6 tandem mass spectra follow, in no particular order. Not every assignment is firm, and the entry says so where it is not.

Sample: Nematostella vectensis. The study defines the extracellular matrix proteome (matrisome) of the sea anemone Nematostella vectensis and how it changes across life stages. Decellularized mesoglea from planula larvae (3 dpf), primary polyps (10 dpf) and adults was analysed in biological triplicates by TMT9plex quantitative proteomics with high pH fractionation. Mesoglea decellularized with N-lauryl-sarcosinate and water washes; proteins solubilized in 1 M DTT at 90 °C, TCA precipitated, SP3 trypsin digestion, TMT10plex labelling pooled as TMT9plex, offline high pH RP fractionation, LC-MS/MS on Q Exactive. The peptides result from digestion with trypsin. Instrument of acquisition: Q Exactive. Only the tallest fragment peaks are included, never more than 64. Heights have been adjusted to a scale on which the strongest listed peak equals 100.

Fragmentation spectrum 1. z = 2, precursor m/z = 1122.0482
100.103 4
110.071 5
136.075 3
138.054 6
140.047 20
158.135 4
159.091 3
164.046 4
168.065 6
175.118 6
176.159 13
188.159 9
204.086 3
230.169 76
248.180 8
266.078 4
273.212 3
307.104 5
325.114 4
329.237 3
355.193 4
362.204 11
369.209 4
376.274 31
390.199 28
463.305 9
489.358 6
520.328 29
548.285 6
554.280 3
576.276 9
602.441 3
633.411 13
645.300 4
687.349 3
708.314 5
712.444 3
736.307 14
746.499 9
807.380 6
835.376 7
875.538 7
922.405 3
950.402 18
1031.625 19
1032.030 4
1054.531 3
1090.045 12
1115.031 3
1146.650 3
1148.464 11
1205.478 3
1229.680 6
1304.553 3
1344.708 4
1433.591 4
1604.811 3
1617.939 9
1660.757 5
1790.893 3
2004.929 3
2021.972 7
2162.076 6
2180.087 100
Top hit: [TMT6plex]-C[Carbamidomethyl]WC[Carbamidomethyl]VDM[Oxidation]DGVELLGSK[TMT6plex], probability 0.99
Ion assignments:
230.169 → intact tag
376.274 → y1
520.328 → y3
390.199 → b1
1031.625 → y8
950.402 → b5
736.307 → b3
633.411 → y4
1090.045 → prec-CH4SO^2
1148.464 → b7-CH4SO
362.204 → a1
576.276 → b2
463.305 → y2
746.499 → y5
875.538 → y6
835.376 → b4
548.285 → a2
1229.680 → y10-CH4SO
807.380 → a4
708.314 → a3
1433.591 → b10-CH4SO
1344.708 → y11-CH4SO
922.405 → a5
1304.553 → b9-CH4SO
159.091 → immonium W
1146.650 → y9

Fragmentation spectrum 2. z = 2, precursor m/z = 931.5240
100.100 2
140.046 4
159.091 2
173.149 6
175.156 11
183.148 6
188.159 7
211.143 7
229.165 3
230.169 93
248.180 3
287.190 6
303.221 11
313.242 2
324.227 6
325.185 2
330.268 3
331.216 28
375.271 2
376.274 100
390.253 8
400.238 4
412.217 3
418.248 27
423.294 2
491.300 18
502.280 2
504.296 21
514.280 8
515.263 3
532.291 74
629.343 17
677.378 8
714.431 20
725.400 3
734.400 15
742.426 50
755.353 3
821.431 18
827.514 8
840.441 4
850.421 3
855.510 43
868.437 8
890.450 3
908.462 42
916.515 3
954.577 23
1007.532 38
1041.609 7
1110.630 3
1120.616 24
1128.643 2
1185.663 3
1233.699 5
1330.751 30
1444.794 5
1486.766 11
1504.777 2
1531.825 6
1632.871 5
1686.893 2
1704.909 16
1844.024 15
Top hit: [TMT6plex]-TSNPIIVSSGWDK[TMT6plex], probability 0.99
Ion assignments:
376.274 → y1
230.169 → intact tag
532.291 → b3
742.426 → b5
855.510 → b6
908.462 → y6
1007.532 → y7
1330.751 → y10
331.216 → b1
418.248 → b2
1120.616 → y8
954.577 → b7
504.296 → a3
714.431 → a5
821.431 → y5
491.300 → y2
629.343 → b4
734.400 → y4
303.221 → a1
1486.766 → b12
677.378 → y3
827.514 → a6
514.280 → b3-H2O
390.253 → a2
211.143 → int. PI
1041.609 → b8
1531.825 → y12
324.227 → int. PII
183.148 → int. PI-CO
1444.794 → y11
1233.699 → y9
400.238 → b2-H2O
1185.663 → b10
725.400 → b5-NH3
890.450 → y6-H2O
1110.630 → b9-H2O
412.217 → int. SNPI
515.263 → b3-NH3
423.294 → int. PIIV
325.185 → int. NPI
1128.643 → b9
159.091 → immonium W

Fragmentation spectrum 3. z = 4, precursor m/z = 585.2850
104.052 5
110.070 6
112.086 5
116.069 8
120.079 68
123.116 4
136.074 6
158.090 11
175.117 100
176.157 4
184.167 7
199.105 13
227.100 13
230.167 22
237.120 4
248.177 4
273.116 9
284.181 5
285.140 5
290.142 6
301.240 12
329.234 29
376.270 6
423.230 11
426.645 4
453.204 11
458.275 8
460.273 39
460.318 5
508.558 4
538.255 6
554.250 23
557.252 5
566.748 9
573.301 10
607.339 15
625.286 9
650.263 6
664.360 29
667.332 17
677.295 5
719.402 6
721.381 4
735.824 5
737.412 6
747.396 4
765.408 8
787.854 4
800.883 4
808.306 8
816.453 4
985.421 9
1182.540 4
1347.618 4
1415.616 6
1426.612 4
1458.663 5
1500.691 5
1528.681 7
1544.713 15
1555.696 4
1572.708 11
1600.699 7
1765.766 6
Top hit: [TMT6plex]-VMFGTPEFVAPEVLTYDR with a calcium ion in place of two protons (+37.947 Da) (unlocalised), probability 0.90
Ion assignments:
175.117 → y1
120.079 → immonium F
460.273 → b2
664.360 → b4
329.234 → b1
554.250 → y4
230.167 → intact tag
667.332 → y5
607.339 → b3
1544.713 → a12
227.100 → int. PE
199.105 → int. TP
301.240 → a1
453.204 → y3
158.090 → y1-NH3
1572.708 → b12
273.116 → y2-NH3
765.408 → b5
136.074 → immonium Y
737.412 → a5
290.142 → y2
112.086 → immonium R-NH3
104.052 → immonium M
1555.696 → y13-H2O
747.396 → b5-H2O
1182.540 → y10-H2O
1347.618 → y11

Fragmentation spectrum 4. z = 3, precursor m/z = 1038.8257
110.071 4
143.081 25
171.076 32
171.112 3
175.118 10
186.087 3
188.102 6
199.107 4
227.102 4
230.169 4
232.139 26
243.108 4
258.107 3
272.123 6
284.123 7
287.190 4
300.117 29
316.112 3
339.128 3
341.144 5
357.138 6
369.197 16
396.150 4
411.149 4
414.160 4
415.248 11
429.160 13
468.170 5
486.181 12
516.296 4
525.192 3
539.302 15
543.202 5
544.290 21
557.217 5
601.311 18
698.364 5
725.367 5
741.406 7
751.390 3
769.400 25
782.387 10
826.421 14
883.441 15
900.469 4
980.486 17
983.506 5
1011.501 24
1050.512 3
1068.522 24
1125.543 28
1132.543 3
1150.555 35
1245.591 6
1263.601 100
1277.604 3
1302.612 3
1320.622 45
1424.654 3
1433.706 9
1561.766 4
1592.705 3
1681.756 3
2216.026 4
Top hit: [TMT6plex]-GQEGPAGGQGGP[Oxidation]GEEGALGP[Oxidation]P[Oxidation]GPTGGEGLHGR, probability 0.70
Ion assignments:
1263.601 → y13
1320.622 → y14
1150.555 → y12
171.076 → int. GP[Oxidation]
300.117 → int. P[Oxidation]GE
1125.543 → b11
232.139 → y2
143.081 → int. GP[Oxidation]-CO
769.400 → b6
1011.501 → b9
1068.522 → b10
544.290 → b3
601.311 → b4
980.486 → y10
369.197 → y3
539.302 → y5
883.441 → b8
826.421 → b7
429.160 → int. P[Oxidation]GEE
486.181 → int. P[Oxidation]GEEG
415.248 → b2
175.118 → y1
782.387 → y8
1433.706 → y15
284.123 → int. EGP
741.406 → a6
1245.591 → y13-H2O
357.138 → int. GP[Oxidation]GE
698.364 → b5
341.144 → int. GP[Oxidation]P[Oxidation]G
557.217 → int. P[Oxidation]GEEGA
725.367 → y7
983.506 → a9
1561.766 → y17
230.169 → intact tag
227.102 → int. P[Oxidation]P[Oxidation]
516.296 → a3
199.107 → int. PT
110.071 → immonium H
287.190 → b1
243.108 → int. GGQ
1681.756 → b17
1050.512 → b10-H2O
316.112 → int. GEE
1424.654 → b14
1302.612 → y14-H2O
1277.604 → b13-H2O
186.087 → int. GQ
258.107 → int. QE
1592.705 → b16-H2O
1132.543 → y12-H2O
751.390 → b6-H2O
171.112 → int. LG

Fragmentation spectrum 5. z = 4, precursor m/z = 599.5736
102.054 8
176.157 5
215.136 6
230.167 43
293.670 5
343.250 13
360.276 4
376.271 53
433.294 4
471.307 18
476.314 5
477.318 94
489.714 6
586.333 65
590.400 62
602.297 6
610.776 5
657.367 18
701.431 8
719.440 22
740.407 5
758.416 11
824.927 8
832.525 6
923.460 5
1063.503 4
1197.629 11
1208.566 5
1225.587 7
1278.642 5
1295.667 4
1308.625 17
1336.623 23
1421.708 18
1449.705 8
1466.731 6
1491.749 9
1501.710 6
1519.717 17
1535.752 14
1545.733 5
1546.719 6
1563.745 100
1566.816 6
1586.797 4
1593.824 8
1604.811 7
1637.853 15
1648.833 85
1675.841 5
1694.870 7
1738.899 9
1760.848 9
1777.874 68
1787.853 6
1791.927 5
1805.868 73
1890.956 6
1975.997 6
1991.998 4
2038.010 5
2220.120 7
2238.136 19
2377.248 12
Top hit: unknown

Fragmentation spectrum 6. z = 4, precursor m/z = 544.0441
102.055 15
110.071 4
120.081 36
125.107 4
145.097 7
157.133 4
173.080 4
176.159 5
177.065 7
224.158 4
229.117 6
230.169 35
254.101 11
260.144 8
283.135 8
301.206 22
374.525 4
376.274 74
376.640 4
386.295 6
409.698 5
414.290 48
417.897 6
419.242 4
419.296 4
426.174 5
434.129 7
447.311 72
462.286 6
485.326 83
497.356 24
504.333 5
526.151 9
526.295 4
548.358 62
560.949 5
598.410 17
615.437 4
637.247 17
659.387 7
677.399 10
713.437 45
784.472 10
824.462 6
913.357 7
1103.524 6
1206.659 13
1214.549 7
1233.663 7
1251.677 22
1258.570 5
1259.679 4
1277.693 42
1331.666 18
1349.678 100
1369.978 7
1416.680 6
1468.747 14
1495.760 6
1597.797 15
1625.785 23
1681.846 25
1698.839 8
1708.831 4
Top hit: [TMT6plex]-ALALDALEGLDFETAK[TMT6plex] and a potassium ion in place of a proton (+37.956 Da), position not fixed by the fragments, probability 0.90
Ion assignments:
1349.678 → b11
485.326 → b3
376.274 → y1
447.311 → y2
548.358 → y3
414.290 → b2
713.437 → b5
120.081 → immonium F
230.169 → intact tag
1625.785 → b13
301.206 → b1
1331.666 → b11-H2O
598.410 → b4
102.055 → immonium E
1597.797 → a13
677.399 → y4
784.472 → b6
659.387 → y4-H2O
229.117 → int. LD
824.462 → y5
386.295 → a2
224.158 → y2^2
1708.831 → b14-H2O